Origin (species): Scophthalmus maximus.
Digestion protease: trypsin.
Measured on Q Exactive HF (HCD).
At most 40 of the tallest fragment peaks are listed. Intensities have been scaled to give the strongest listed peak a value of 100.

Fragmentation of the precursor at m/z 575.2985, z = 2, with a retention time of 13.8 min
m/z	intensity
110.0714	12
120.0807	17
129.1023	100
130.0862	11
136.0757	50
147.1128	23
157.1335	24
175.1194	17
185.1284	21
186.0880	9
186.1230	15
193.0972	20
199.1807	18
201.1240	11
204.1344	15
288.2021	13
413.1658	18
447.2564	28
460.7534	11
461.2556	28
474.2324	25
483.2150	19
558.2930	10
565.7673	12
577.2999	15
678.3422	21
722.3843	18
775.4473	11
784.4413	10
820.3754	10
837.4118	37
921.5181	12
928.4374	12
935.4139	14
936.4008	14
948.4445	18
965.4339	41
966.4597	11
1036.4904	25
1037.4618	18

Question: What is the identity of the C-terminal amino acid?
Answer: That is lysine (K).

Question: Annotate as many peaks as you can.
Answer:
* 147.1128 = y1
* 204.1344 = y2
* 447.2564 = y5
* 722.3843 = y7
* 837.4118 = y8
* 185.1284 = b2
* 129.1023 = y1-H2O
* 130.0862 = y1-NH3
* 186.1230 = y2-H2O
* 558.2930 = y6-NH3
* 948.4445 = y9-NH3
* 474.2324 = y9-H2O++
* 157.1335 = a2
* 120.0807 = imm(F)

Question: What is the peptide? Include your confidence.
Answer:
#1 LAQDFQSGVGK [99%]

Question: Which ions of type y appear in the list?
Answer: y1, y2, y5, y7 and y8.

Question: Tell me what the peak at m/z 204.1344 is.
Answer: You are looking at y2 at m/z 204.1344, which corresponds to the last 2 residues (GK), charge 1+.